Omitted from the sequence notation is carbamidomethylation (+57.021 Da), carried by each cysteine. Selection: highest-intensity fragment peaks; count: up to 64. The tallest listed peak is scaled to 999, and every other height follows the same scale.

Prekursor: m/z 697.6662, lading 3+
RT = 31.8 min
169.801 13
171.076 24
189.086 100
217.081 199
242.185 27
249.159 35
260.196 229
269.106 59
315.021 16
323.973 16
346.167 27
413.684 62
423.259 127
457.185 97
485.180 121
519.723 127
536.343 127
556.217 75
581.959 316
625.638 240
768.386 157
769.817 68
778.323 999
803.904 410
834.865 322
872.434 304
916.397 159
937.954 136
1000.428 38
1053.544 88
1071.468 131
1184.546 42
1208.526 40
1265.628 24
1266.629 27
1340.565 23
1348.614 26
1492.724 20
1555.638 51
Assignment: SEMHANRPDSDSLDIYLK (99%)
Modifications: none | Molecular formula: C88H139N25O32S | Intensity explained: 91% | Backbone bonds with an ion: 9 of 17 | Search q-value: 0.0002 | Protein: Geranylgeranyl reductase (MSMEI_0998, I7G7T9) | Position in protein: 182-199 | Protein's organism: Mycolicibacterium smegmatis
Peak annotations: {"189.086": "a2", "217.081": "b2", "242.185": "y2-H2O", "260.196": "y2", "269.106": "MH internal", "413.684": "b7++", "423.259": "y3", "457.185": "a4", "485.180": "b4", "519.723": "b9++", "536.343": "y4", "556.217": "b5", "581.959": "y15+++", "625.638": "y16+++", "768.386": "y13++", "769.817": "b14-NH3++", "778.323": "b14++", "803.904": "y14++", "834.865": "b15++", "872.434": "y15++", "916.397": "b16++", "937.954": "y16++", "1053.544": "y9", "1265.628": "y11", "1266.629": "y11 13C", "1555.638": "b14"}

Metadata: organism=Mycolicibacterium smegmatis. Recorded for this sample: material: cells; genotype: wild type (untagged); time: stationary phase (24 h); medium: Middlebrook 7H9 with 0.2% glycerol and 0.05% Tween 80; extract: anti-FLAG immunoprecipitation eluate. The protein sample was treated with trypsin for digestion. Instrument = Orbitrap Fusion Lumos; fragmentation = HCD.